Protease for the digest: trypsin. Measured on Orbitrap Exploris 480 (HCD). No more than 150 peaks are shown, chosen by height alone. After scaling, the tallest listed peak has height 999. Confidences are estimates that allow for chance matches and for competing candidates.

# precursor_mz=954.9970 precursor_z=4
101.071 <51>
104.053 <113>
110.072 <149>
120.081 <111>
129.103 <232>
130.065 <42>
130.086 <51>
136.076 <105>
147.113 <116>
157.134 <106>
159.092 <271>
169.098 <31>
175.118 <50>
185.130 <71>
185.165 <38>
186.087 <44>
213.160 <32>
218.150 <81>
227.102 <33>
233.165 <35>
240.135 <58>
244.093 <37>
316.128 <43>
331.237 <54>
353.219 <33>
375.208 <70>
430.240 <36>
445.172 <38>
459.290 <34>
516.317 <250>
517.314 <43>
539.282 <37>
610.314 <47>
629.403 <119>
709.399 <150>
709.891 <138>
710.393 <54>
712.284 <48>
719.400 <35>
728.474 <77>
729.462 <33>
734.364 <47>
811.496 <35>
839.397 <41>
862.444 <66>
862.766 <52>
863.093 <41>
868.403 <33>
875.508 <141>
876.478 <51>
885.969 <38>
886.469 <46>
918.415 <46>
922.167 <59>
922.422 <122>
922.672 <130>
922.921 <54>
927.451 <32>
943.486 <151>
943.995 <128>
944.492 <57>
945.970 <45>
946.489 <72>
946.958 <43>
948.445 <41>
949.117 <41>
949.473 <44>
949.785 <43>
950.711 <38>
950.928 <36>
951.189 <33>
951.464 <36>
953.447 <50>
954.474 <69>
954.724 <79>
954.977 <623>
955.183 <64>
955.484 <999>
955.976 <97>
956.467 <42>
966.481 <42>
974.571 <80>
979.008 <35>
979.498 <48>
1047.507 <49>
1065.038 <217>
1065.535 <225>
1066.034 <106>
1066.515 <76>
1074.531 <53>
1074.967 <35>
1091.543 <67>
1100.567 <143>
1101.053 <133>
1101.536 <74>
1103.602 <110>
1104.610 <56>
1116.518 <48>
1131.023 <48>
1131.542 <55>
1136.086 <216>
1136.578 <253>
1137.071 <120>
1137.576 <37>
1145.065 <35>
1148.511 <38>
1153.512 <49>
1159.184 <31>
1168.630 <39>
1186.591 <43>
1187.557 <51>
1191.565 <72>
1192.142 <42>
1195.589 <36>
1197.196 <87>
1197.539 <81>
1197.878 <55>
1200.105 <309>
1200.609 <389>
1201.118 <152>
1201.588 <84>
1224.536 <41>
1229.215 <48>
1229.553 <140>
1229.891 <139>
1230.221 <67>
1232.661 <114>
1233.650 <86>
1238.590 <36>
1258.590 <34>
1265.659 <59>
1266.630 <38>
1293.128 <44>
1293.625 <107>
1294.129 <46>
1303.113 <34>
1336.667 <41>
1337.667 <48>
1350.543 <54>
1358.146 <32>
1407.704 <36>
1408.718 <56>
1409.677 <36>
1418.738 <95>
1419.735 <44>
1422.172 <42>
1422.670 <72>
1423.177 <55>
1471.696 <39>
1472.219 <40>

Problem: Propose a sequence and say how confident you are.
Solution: KYNVTLSLGDGLRPGAGADAGDAAQWEEVM[+15.9949]VLGQLAK - almost certain, 99%

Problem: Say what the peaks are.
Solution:
101.071: Imm-Q
104.053: Imm-M
129.103: y_1-H2O
130.086: y_1-NH3
136.076: Imm-Y
147.113: y_1
157.134: int(LA-CO)
159.092: Imm-W
185.130: int(LA)
185.165: int(VL-CO)
186.087: int(GQ)
213.160: int(VL)
218.150: y_2
244.093: int(GAD)
316.128: int(WE)
331.237: y_3
445.172: int(WEE)
459.290: y_4
516.317: y_5
629.403: y_6
709.399: b_13++
719.400: b_6
728.474: y_7
862.444: b_26+++
875.508: y_8
885.969: b_18++
886.469: b_18++ M+1
943.486: b_19++
943.995: b_19++ M+1
944.492: b_19++ M+2
948.445: b_28+++
950.711: prec-NH3++++
966.481: y_18++
974.571: y_9
979.008: b_20++
1065.038: b_22++
1065.535: b_22++ M+1
1066.034: b_22++ M+2
1074.531: b_10-NH3
1091.543: b_23-H2O++
1100.567: b_23++
1103.602: y_10
1104.610: y_10 M+1
1136.086: b_24++
1136.578: b_24++ M+1
1137.071: b_24++ M+2
1137.576: b_24++ M+3
1191.565: b_25-NH3++
1200.105: b_25++
1200.609: b_25++ M+1
1201.118: b_25++ M+2
1232.661: y_11
1293.128: b_26++
1293.625: b_26++ M+1
1294.129: b_26++ M+2
1418.738: y_12
1419.735: y_12 M+1
1422.172: b_28++
1422.670: b_28++ M+1
1423.177: b_28++ M+2
1471.696: b_29++

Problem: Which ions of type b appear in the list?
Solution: b6, b13, b18, b19, b20, b22, b23, b24, b25, b26, b28 and b29.

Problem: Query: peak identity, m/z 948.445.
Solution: m/z 948.445 is identified as b_28+++, representing the first 28 residues (KYNVTLSLGDGLRPGAGADAGDAAQWEE), charge 3+.

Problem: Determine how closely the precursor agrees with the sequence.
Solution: Taking 954.9861 as the calculated m/z, the error equals +11.4 ppm.

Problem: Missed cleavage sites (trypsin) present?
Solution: Number missed: 1, directly after K1.